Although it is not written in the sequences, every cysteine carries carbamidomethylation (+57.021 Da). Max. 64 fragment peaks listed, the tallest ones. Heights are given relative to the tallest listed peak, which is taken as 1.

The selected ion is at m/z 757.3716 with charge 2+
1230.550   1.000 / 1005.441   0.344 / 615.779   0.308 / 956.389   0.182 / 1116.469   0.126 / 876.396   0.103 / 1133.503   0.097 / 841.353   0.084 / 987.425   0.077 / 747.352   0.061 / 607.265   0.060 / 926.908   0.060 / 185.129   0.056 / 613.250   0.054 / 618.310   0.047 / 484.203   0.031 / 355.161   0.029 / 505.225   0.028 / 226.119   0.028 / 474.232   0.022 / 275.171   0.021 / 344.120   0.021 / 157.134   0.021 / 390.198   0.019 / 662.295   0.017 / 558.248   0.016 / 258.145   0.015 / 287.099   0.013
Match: ALVPQEEELDDQK (confidence 99%)
Modifications: none | Monoisotopic mass: 1512.7308 Da | Precursor error: -1.4 ppm | Bond coverage: 10 of 12 | Taxon: Homo sapiens | Precursor neutral mass: 1512.729 Da
Fragment matches: 275.171 (y2 +QK), 390.198 (y3 +D), 505.225 (y4 +D), 618.310 (y5 +L), 747.352 (y6 +E), 876.396 (y7 +E), 1005.441 (y8 +E), 1133.503 (y9 +Q), 1230.550 (y10 +P), 615.779 (y10^2), 185.129 (b2 +AL), 258.145 (y2-NH3), 987.425 (y8-H2O), 1116.469 (y9-NH3), 558.248 (y9-H2O^2), 607.265 (y10-NH3^2), 157.134 (a2), 226.119 (PQ internal), 355.161 (PQE internal), 484.203 (PQEE internal), 613.250 (PQEEE internal)

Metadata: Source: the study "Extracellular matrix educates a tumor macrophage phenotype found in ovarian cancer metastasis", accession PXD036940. In terms of species, the sample is from Homo sapiens. The digestion used trypsin. Analysis was carried out on Q Exactive.